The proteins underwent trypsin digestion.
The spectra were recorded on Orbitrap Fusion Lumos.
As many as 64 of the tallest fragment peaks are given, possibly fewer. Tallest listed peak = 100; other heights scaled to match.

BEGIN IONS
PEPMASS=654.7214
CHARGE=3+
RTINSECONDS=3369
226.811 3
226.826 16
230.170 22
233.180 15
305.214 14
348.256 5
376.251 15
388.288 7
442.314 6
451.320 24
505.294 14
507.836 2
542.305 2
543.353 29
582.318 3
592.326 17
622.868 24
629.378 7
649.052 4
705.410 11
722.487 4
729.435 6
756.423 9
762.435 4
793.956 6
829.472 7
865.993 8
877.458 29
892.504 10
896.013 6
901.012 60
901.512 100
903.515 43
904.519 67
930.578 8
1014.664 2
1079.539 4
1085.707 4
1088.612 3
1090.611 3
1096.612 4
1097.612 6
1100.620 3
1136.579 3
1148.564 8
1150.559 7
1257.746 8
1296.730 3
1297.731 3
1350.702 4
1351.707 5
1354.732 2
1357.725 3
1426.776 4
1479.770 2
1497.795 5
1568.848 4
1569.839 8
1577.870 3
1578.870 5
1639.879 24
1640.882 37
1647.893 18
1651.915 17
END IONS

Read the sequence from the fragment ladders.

From precursor m/z 654.7214 and charge 3+, the neutral mass comes to 1961.142 Da.

y series, C-terminal end first, starting from the mass of water plus a proton (19.018):
y1 451.320: +432.302 = K(+304.21)
y3 1014.664: +563.344 = maybe K(+304.21) + M; order not shown
y4 1085.707: +71.043 = A
y6 1257.746: +172.039 = maybe D + G; order not shown
MH+ minus the last y ion: 704.40 = a gap, left open

Here is the b series, read from the N-terminus and starting from a proton (1.007):
b1 376.251: +375.244 = A with the terminal +304.21
b2 505.294: +129.043 = E
b3 592.326: +87.032 = S
b4 705.410: +113.084 = L/I
b5 762.435: +57.025 = G
b6 877.458: +115.023 = D
b8 1079.539: +202.081 = maybe A + M, or T + T; order not shown
MH+ - H2O - last b ion: 864.60 = maybe K(+304.21) + K(+304.21)

From b 1079.539, y 1014.664 and the neutral mass: 131.05 = M
From b 1079.539, y 451.320 and the neutral mass: 432.30 = K(+304.21)

The spectrum matches (tmtpro)-AESIGDAMK(tmtpro)K(tmtpro), whose calculated mass is 1961.144 Da. The mass differences alone cannot distinguish L from I.

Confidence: almost certain, 99%
Fragment matches: 305.214 -> tag ion, 348.256 -> a1, 376.251 -> b1, 442.314 -> y2²⁺, 451.320 -> y1, 505.294 -> b2, 507.836 -> y3²⁺, 543.353 -> y4²⁺, 592.326 -> b3, 629.378 -> y6²⁺, 649.052 -> p-NH3³⁺, 705.410 -> b4, 729.435 -> y8²⁺, 756.423 -> b9²⁺, 762.435 -> b5, 793.956 -> y9²⁺, 877.458 -> b6, 1014.664 -> y3, 1079.539 -> b8, 1085.707 -> y4, 1257.746 -> y6